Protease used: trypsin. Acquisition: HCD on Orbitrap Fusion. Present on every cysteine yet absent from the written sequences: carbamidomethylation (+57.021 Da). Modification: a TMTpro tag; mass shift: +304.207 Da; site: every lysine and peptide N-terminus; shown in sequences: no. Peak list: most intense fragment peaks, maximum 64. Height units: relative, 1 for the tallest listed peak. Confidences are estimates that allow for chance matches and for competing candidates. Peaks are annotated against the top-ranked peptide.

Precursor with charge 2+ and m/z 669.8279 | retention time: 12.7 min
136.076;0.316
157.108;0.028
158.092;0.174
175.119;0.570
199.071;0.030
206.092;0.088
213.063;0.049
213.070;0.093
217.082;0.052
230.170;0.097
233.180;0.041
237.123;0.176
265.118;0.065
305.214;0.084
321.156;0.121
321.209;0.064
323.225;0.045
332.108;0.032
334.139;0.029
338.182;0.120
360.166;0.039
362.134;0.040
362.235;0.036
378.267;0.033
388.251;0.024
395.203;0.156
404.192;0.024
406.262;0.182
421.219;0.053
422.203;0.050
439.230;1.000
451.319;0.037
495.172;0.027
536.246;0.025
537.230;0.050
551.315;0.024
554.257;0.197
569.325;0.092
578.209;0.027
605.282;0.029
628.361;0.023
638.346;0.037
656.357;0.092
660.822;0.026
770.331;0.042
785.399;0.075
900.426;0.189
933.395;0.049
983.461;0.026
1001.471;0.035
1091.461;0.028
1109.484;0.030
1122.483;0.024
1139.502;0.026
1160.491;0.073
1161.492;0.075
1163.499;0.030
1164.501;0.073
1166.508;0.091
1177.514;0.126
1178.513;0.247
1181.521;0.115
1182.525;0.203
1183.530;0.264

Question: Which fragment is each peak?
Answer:
mz,ion
175.12,y1
338.18,y2
439.23,y3
554.26,y4
770.33,y6
933.40,y7
406.26,b1
569.33,b2
656.36,b3
785.40,b4
900.43,b5
1001.47,b6
157.11,y1-H2O
158.09,y1-NH3
321.16,y2-NH3
421.22,y3-H2O
422.20,y3-NH3
536.25,y4-H2O
537.23,y4-NH3
551.32,b2-H2O
638.35,b3-H2O
983.46,b6-H2O
378.27,a1
628.36,a3
660.82,parent-H2O^2+
199.07,internal SE-H2O
217.08,internal SE
237.12,internal TY-CO
265.12,internal TY
332.11,internal SED
495.17,internal YSED
136.08,Y immonium
305.21,whole tag

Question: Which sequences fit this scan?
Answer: TYSEDTYR (0.99)

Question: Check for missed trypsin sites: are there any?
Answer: None present.

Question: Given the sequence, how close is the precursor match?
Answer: The error is -0.9 ppm, given a calculated m/z of 669.8285.